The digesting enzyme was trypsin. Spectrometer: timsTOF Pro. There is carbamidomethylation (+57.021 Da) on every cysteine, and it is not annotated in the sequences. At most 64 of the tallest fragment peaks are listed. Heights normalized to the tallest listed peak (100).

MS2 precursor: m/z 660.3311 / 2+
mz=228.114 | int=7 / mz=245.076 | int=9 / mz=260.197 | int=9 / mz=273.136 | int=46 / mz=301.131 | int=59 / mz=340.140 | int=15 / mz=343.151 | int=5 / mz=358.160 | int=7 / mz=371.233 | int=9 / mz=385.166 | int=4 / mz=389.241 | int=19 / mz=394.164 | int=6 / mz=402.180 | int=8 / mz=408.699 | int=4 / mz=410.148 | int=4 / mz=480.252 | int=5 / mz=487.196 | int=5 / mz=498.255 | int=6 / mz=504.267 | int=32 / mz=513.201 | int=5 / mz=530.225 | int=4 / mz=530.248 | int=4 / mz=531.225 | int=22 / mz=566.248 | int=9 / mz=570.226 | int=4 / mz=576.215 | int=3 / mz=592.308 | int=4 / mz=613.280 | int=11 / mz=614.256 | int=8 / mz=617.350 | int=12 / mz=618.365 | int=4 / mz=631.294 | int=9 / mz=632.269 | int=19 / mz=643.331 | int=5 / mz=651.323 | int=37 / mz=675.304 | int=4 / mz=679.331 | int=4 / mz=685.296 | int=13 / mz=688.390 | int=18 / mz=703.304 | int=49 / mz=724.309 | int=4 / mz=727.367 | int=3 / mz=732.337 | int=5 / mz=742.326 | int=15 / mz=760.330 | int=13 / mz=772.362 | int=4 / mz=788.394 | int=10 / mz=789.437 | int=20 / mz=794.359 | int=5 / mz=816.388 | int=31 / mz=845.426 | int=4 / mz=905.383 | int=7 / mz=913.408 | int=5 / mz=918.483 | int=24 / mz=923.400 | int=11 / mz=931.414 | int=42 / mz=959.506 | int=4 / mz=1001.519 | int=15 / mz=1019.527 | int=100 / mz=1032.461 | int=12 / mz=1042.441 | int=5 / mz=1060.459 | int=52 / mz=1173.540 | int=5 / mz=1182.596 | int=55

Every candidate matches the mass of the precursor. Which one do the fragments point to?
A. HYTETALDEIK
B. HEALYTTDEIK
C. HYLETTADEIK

(A)
b and y ions matched in the spectrum: 19 for A, 9 for B and 11 for C.

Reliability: firm
Annotated peaks: 260.197 y2 | 389.241 y3 | 504.267 y4 | 617.350 y5 | 688.390 y6 | 789.437 y7 | 918.483 y8 | 1019.527 y9 | 1182.596 y10 | 301.131 b2 | 402.180 b3 | 531.225 b4 | 632.269 b5 | 703.304 b6 | 816.388 b7 | 408.699 b7 2+ | 931.414 b8 | 1060.459 b9 | 1173.540 b10 | 371.233 y3-H2O | 1001.519 y9-H2O | 513.201 b4-H2O | 614.256 b5-H2O | 685.296 b6-H2O | 343.151 b6-H2O 2+ | 913.408 b8-H2O | 1042.441 b9-H2O | 273.136 a2 | 788.394 a7 | 1032.461 a9 | 651.323 parent-H2O 2+ | 245.076 DE internal | 358.160 LDE internal | 394.164 YTE internal